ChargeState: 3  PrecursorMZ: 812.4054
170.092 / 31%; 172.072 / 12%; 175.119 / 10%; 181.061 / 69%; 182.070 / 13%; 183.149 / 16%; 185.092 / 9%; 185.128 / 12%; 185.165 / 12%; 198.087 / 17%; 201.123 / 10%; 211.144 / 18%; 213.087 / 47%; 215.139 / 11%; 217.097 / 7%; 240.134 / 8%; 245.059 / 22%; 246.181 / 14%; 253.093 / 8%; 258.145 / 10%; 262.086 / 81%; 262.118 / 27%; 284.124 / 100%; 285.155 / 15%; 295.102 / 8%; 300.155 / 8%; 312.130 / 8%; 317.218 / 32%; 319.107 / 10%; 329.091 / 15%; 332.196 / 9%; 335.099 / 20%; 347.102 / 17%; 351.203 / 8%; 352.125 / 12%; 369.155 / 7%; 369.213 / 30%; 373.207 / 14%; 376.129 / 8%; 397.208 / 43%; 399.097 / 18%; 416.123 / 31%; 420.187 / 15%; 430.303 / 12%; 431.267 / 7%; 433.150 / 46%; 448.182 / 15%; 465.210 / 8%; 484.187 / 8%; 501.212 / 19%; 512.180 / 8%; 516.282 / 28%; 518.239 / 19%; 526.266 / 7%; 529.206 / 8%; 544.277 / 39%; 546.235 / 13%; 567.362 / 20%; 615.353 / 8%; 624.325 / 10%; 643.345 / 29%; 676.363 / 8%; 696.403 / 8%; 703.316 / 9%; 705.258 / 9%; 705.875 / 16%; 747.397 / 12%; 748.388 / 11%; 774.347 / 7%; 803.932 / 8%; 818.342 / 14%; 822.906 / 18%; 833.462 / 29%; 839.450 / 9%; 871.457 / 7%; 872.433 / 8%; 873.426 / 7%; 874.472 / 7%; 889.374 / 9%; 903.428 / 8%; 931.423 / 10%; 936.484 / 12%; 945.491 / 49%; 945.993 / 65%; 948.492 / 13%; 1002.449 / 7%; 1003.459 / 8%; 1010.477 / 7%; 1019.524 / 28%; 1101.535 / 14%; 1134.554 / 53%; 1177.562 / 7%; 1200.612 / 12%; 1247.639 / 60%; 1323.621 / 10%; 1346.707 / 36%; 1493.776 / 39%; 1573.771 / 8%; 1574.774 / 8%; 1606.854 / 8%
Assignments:
- y2 +VK, 246.18
- y3 +A, 317.22
- y4 +I, 430.30
- y5 +H, 567.36
- y6 +E, 696.40
- y7 +H, 833.46
- y8 +D, 948.49
- y9 +A, 1019.52
- y10 +D, 1134.55
- y11 +I, 1247.64
- y11 2+, 624.33
- y12 +V, 1346.71
- y13 +F, 1493.78
- y13 2+, 747.40
- y14 +L, 1606.85
- y14 2+, 803.93
- y15 2+ +A, 839.45
- y17 2+ +PD, 945.49
- b2 +NM(+15.99), 262.09
- b3 +N, 376.13
- b4 +G, 433.15
- b5 +L, 546.24
- b18 2+, 1003.46
- y17-H2O 2+, 936.48
- b2-CH4SO, 198.09
- b2-NH3, 245.06
- b3-CH4SO, 312.13
- b4-NH3, 416.12
- b5-NH3, 529.21
- a5, 518.24
- int PDA, 284.12
- int NGL, 285.16
- int DAL, 300.16
- int M(+15.99)NG, 319.11
- int ALF, 332.20
- int LPDA, 397.21
- int ALFV, 431.27
- int PDALF, 544.28
- int PDALFV, 643.35
- y17 2+ isotope, 945.99
Rank 1: NM(+15.99)NGLPDALFVIDADHEHIAVK - 0.99
Modified residues: oxidation on M2
Chemical formula: C107H167N29O34S
Precursor mass error: -0.3 ppm
Matched intensity: 56%
Taxon: Aliivibrio salmonicida
Measured neutral mass: 2434.194 Da

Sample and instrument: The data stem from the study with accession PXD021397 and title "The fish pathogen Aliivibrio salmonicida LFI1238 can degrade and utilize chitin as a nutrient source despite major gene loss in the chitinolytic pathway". The material is from Aliivibrio salmonicida LFI1238. Sample conditions: strain: LFI1238; medium: minimal medium with 1% beta-chitin as sole carbon source; time: mid-exponential phase. enzyme=trypsin. The instrument in this experiment was Q Exactive; ions were fragmented by HCD.